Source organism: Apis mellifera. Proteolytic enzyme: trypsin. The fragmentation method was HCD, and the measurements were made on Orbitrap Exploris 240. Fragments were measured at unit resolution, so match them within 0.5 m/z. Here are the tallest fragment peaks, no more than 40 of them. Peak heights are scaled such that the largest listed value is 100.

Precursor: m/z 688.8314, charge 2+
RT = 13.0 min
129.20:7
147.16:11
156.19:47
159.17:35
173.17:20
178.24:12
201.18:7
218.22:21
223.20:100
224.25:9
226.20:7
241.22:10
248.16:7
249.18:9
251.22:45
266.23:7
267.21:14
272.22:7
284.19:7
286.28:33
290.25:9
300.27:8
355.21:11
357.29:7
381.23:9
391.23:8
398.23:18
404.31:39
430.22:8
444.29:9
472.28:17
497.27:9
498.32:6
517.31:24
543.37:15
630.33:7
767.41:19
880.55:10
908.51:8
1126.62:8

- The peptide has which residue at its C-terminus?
  Histidine (H)

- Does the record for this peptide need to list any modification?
  Modifications to report: none.

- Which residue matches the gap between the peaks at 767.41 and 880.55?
  Gap: 113.14 | Match: leucine or isoleucine (L/I) | Residue mass: 113.08

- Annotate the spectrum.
  y1 = 156.19; a2 = 223.20; b2 = 251.22; y2-H2O = 266.23; y2-NH3 = 267.21; y2 = 284.19; y3-NH3 = 381.23; y3 = 398.23; y4 = 497.27; b7 = 767.41; b8 = 880.55; y8-NH3 = 908.51; y10 = 1126.62

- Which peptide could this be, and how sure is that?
  #1 HISNAEDIVNQH | 99%

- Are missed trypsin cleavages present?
  No missed sites.

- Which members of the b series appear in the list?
  b2, b7 and b8.

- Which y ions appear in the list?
  y1, y2, y3, y4 and y10.